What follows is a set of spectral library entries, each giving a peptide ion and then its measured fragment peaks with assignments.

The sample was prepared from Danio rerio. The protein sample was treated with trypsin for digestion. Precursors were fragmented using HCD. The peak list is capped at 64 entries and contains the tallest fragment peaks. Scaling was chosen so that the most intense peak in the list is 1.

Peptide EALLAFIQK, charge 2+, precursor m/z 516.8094
1. picco 110.07 int. 0.040
2. picco 120.08 int. 0.175 (immonium F)
3. picco 129.10 int. 0.157 (y1-H2O)
4. picco 130.09 int. 0.096 (y1-NH3)
5. picco 131.12 int. 0.029
6. picco 136.08 int. 0.058
7. picco 147.11 int. 0.185 (y1)
8. picco 155.08 int. 0.231
9. picco 157.13 int. 0.165 (int. AL-CO)
10. picco 159.09 int. 0.038
11. picco 173.09 int. 0.525 (a2)
12. picco 175.12 int. 0.037
13. picco 183.08 int. 0.268 (b2-H2O)
14. picco 185.13 int. 0.121 (int. AL)
15. picco 191.12 int. 0.063 (int. AF-CO)
16. picco 199.18 int. 0.212 (int. LL-CO)
17. picco 201.09 int. 0.592 (b2)
18. picco 218.15 int. 0.026
19. picco 219.06 int. 0.029
20. picco 219.11 int. 0.164 (int. AF)
21. picco 227.18 int. 0.101 (int. LL)
22. picco 227.22 int. 0.050
23. picco 228.13 int. 0.050
24. picco 233.17 int. 0.094 (int. FI-CO)
25. picco 239.15 int. 0.060
26. picco 240.14 int. 0.088
27. picco 242.15 int. 0.168 (int. IQ)
28. picco 247.06 int. 0.042
29. picco 257.16 int. 0.263 (y2-H2O)
30. picco 258.15 int. 0.429 (y2-NH3)
31. picco 261.16 int. 0.067 (int. FI)
32. picco 263.11 int. 0.046
33. picco 268.17 int. 0.085 (y4++)
34. picco 274.19 int. 0.112
35. picco 275.17 int. 0.391 (y2)
36. picco 287.18 int. 0.048
37. picco 289.19 int. 0.043
38. picco 296.16 int. 0.136 (b3-H2O)
39. picco 298.21 int. 0.085 (int. ALL)
40. picco 299.17 int. 0.063
41. picco 314.17 int. 0.152 (b3)
42. picco 332.20 int. 0.328 (int. LAF)
43. picco 349.22 int. 0.030
44. picco 353.22 int. 0.040
45. picco 381.25 int. 0.095
46. picco 388.26 int. 0.300 (y3)
47. picco 389.22 int. 0.075 (int. FIQ)
48. picco 403.23 int. 0.033
49. picco 409.25 int. 0.134 (b4-H2O)
50. picco 417.29 int. 0.073
51. picco 445.28 int. 0.107 (int. LLAF)
52. picco 460.26 int. 0.056 (int. AFIQ)
53. picco 480.28 int. 0.079 (b5-H2O)
54. picco 535.33 int. 0.444 (y4)
55. picco 573.34 int. 0.028
56. picco 589.34 int. 0.063 (y5-NH3)
57. picco 601.37 int. 0.035
58. picco 606.36 int. 1.000 (y5)
59. picco 702.42 int. 0.027 (y6-NH3)
60. picco 719.45 int. 0.624 (y6)
61. picco 750.37 int. 0.050
62. picco 832.53 int. 0.202 (y7)
63. picco 847.42 int. 0.030
64. picco 903.57 int. 0.034 (y8)
P(correct): 99%

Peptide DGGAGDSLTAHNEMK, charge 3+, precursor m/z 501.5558
1. picco 157.06 int. 0.078
2. picco 173.06 int. 0.971 (b2)
3. picco 173.13 int. 0.229 (int. SL-CO)
4. picco 175.12 int. 0.318
5. picco 183.15 int. 0.155
6. picco 185.06 int. 0.197
7. picco 186.09 int. 0.099 (int. GGA)
8. picco 196.07 int. 0.103
9. picco 201.12 int. 0.080 (int. SL)
10. picco 211.15 int. 0.106
11. picco 212.07 int. 0.148 (b3-H2O)
12. picco 223.16 int. 0.097
13. picco 224.10 int. 0.122
14. picco 227.22 int. 0.443
15. picco 230.08 int. 0.859 (b3)
16. picco 242.08 int. 0.077 (int. GDS-H2O)
17. picco 242.11 int. 0.100
18. picco 244.09 int. 0.157 (int. NE)
19. picco 260.09 int. 0.240 (int. GDS)
20. picco 278.14 int. 0.088
21. picco 278.15 int. 0.296 (y2)
22. picco 287.14 int. 0.087
23. picco 301.12 int. 0.105 (b4)
24. picco 327.17 int. 0.087
25. picco 327.20 int. 0.084
26. picco 347.17 int. 0.130
27. picco 357.25 int. 0.387
28. picco 365.17 int. 0.095 (y6++)
29. picco 366.67 int. 0.168
30. picco 381.15 int. 0.138 (int. HNE)
31. picco 386.22 int. 1.000
32. picco 415.19 int. 0.085
33. picco 415.70 int. 0.108 (y7++)
34. picco 418.21 int. 0.147
35. picco 424.20 int. 0.077 (int. TAHN)
36. picco 472.24 int. 0.131 (y8++)
37. picco 483.29 int. 0.275
38. picco 505.24 int. 0.232
39. picco 512.19 int. 0.088 (int. HNEM)
40. picco 515.75 int. 0.277 (y9++)
41. picco 521.24 int. 0.270 (y4)
42. picco 545.31 int. 0.078
43. picco 553.24 int. 0.153
44. picco 573.27 int. 0.192 (y10++)
45. picco 583.23 int. 0.087
46. picco 601.27 int. 0.298
47. picco 601.78 int. 0.302 (y11++)
48. picco 637.30 int. 0.081 (y12++)
49. picco 658.30 int. 0.487 (y5)
50. picco 672.35 int. 0.106
51. picco 682.32 int. 0.076
52. picco 684.28 int. 0.089
53. picco 700.34 int. 0.166
54. picco 729.34 int. 0.457 (y6)
55. picco 732.33 int. 0.244
56. picco 751.38 int. 0.144
57. picco 753.36 int. 0.109
58. picco 771.38 int. 0.083
59. picco 803.37 int. 0.231
60. picco 830.38 int. 0.968 (y7)
61. picco 925.41 int. 0.129
62. picco 929.45 int. 0.079
63. picco 943.47 int. 0.177 (y8)
64. picco 1030.50 int. 0.136 (y9)
P(correct): 99%

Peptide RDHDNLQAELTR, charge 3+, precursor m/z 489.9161
1. picco 155.08 int. 0.053
2. picco 156.08 int. 0.073
3. picco 158.09 int. 0.082 (y1-NH3)
4. picco 173.09 int. 0.041 (int. AE-CO)
5. picco 173.13 int. 0.075
6. picco 175.12 int. 0.267 (y1)
7. picco 191.10 int. 0.136
8. picco 197.13 int. 0.042 (int. LT-H2O)
9. picco 200.14 int. 0.035
10. picco 201.09 int. 0.046 (int. AE)
11. picco 205.10 int. 0.167 (b3++)
12. picco 215.14 int. 0.065 (int. LT)
13. picco 226.62 int. 0.105
14. picco 227.21 int. 0.047
15. picco 227.23 int. 0.124
16. picco 231.10 int. 0.130
17. picco 242.15 int. 0.035 (int. LQ)
18. picco 259.14 int. 0.091 (y2-NH3)
19. picco 260.20 int. 0.231
20. picco 262.12 int. 0.032
21. picco 262.15 int. 0.039
22. picco 262.61 int. 0.404 (b4++)
23. picco 272.14 int. 0.073 (b2)
24. picco 276.17 int. 0.094 (y2)
25. picco 297.13 int. 0.089
26. picco 305.64 int. 0.260
27. picco 311.12 int. 0.207 (b5-NH3++)
28. picco 319.64 int. 1.000 (b5++)
29. picco 344.66 int. 0.058
30. picco 350.19 int. 0.103 (y6-H2O++)
31. picco 353.67 int. 0.253
32. picco 362.18 int. 0.214
33. picco 372.23 int. 0.046 (y3-NH3)
34. picco 376.18 int. 0.327 (b6++)
35. picco 384.69 int. 0.117
36. picco 389.25 int. 0.243 (y3)
37. picco 409.19 int. 0.156 (b3)
38. picco 418.20 int. 0.049
39. picco 426.21 int. 0.040
40. picco 431.69 int. 0.090 (b7-NH3++)
41. picco 440.21 int. 0.107 (b7++)
42. picco 460.22 int. 0.049
43. picco 478.57 int. 0.040
44. picco 500.29 int. 0.060 (y4-H2O)
45. picco 518.29 int. 0.289 (y4)
46. picco 524.22 int. 0.305 (b4)
47. picco 589.33 int. 0.957 (y5)
48. picco 620.25 int. 0.052 (b5-H2O)
49. picco 621.24 int. 0.079 (b5-NH3)
50. picco 630.29 int. 0.033
51. picco 638.27 int. 0.567 (b5)
52. picco 682.36 int. 0.033
53. picco 699.38 int. 0.094 (y6-H2O)
54. picco 700.36 int. 0.381 (y6-NH3)
55. picco 705.35 int. 0.039
56. picco 717.39 int. 0.465 (y6)
57. picco 723.35 int. 0.210 (a6)
58. picco 727.38 int. 0.064
59. picco 751.35 int. 0.222 (b6)
60. picco 768.38 int. 0.041
61. picco 795.43 int. 0.043
62. picco 823.43 int. 0.044
63. picco 830.48 int. 0.071 (y7)
64. picco 840.46 int. 0.036
P(correct): 99%

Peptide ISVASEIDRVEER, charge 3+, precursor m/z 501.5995
1. picco 158.09 int. 0.021 (y1-NH3)
2. picco 159.08 int. 0.012 (int. AS)
3. picco 159.09 int. 0.018
4. picco 159.11 int. 0.148 (int. SV-CO)
5. picco 169.13 int. 0.013
6. picco 171.11 int. 0.025 (int. VA)
7. picco 173.12 int. 0.012
8. picco 173.13 int. 0.175 (a2)
9. picco 175.12 int. 0.206 (y1)
10. picco 183.11 int. 0.044 (b2-H2O)
11. picco 187.11 int. 0.081 (int. SV)
12. picco 189.09 int. 0.014 (int. SE-CO)
13. picco 201.12 int. 0.158 (b2)
14. picco 217.08 int. 0.038 (int. SE)
15. picco 227.21 int. 0.025
16. picco 227.23 int. 0.060
17. picco 243.13 int. 0.022 (int. EI)
18. picco 258.15 int. 0.027 (int. SVA)
19. picco 260.20 int. 0.055
20. picco 269.13 int. 0.017
21. picco 270.11 int. 0.016
22. picco 282.18 int. 0.044 (b3-H2O)
23. picco 288.20 int. 0.031
24. picco 294.18 int. 0.017
25. picco 304.16 int. 0.247 (y2)
26. picco 344.69 int. 0.193 (y5++)
27. picco 402.21 int. 0.013 (y6++)
28. picco 433.20 int. 0.021 (y3)
29. picco 458.75 int. 0.066 (y7++)
30. picco 490.26 int. 0.024
31. picco 514.26 int. 0.013 (y4-H2O)
32. picco 523.27 int. 0.023 (y8++)
33. picco 532.27 int. 0.040 (y4)
34. picco 566.78 int. 0.198 (y9++)
35. picco 593.30 int. 0.030 (y10-H2O++)
36. picco 602.30 int. 0.486 (y10++)
37. picco 602.74 int. 0.015
38. picco 642.83 int. 0.016 (y11-H2O++)
39. picco 651.84 int. 0.542 (y11++)
40. picco 660.32 int. 0.016
41. picco 671.35 int. 0.025 (y5-NH3)
42. picco 686.34 int. 0.074 (y12-H2O++)
43. picco 688.37 int. 0.030 (y5)
44. picco 695.35 int. 1.000 (y12++)
45. picco 700.34 int. 0.036
46. picco 786.38 int. 0.060 (y6-NH3)
47. picco 829.41 int. 0.014
48. picco 872.45 int. 0.012
49. picco 899.46 int. 0.052 (y7-NH3)
50. picco 900.45 int. 0.044
51. picco 958.45 int. 0.013
52. picco 971.51 int. 0.013 (b9)
53. picco 999.51 int. 0.035
54. picco 1028.50 int. 0.019 (y8-NH3)
55. picco 1029.50 int. 0.035
56. picco 1058.55 int. 0.016
57. picco 1072.53 int. 0.028
58. picco 1086.54 int. 0.076
59. picco 1115.54 int. 0.037 (y9-NH3)
60. picco 1128.55 int. 0.016
61. picco 1143.55 int. 0.012
62. picco 1186.57 int. 0.047 (y10-NH3)
63. picco 1215.59 int. 0.029
64. picco 1233.60 int. 0.016
P(correct): 99%